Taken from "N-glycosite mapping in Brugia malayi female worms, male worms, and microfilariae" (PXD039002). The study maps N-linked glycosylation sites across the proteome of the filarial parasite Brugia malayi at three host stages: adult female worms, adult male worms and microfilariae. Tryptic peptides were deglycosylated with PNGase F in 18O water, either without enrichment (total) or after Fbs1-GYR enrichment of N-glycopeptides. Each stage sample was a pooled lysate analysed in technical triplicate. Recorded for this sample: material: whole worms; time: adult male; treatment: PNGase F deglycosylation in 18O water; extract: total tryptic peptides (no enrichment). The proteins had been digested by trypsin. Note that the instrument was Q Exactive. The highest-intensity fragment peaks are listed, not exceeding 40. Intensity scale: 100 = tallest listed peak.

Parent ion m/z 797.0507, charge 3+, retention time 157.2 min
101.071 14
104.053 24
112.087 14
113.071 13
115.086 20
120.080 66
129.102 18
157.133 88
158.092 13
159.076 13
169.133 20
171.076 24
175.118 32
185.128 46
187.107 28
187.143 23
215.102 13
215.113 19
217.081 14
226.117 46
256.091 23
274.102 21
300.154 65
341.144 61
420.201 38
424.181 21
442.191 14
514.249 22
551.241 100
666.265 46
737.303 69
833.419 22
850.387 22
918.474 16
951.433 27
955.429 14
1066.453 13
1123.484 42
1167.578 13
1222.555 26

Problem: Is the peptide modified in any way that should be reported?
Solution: Modifications to report: none.

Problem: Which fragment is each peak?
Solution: {"175.118": "y1 +R", "420.201": "y4 +GMG", "551.241": "y5 +M", "666.265": "y6 +D", "737.303": "y7 +A", "850.387": "y8 +L", "951.433": "y9 +T", "1066.453": "y10 +D", "1123.484": "y11 +G", "1222.555": "y12 +V", "185.128": "b2 +AL", "300.154": "b3 +D", "514.249": "b5 +VD", "955.429": "b9", "1167.578": "b11 +LV", "158.092": "y1-NH3", "215.113": "y2-NH3", "157.133": "a2", "187.107": "internal DV-CO", "215.102": "internal DV", "217.081": "internal DT", "226.117": "internal PQ", "256.091": "internal GDT-H2O", "274.102": "internal GDT", "341.144": "internal DPQ", "442.191": "internal PQDT", "101.071": "immonium Q", "104.053": "immonium M", "112.087": "immonium R-NH3"}

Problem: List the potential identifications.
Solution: ALDVDPQDTLVVGDTLADMGMGR
Confidence in the match: 0.99

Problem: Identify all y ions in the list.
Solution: y1, y4, y5, y6, y7, y8, y9, y10, y11 and y12.

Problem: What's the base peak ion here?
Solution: m/z 551.241 = y5; the last 5 residues (MGMGR), charge 1+.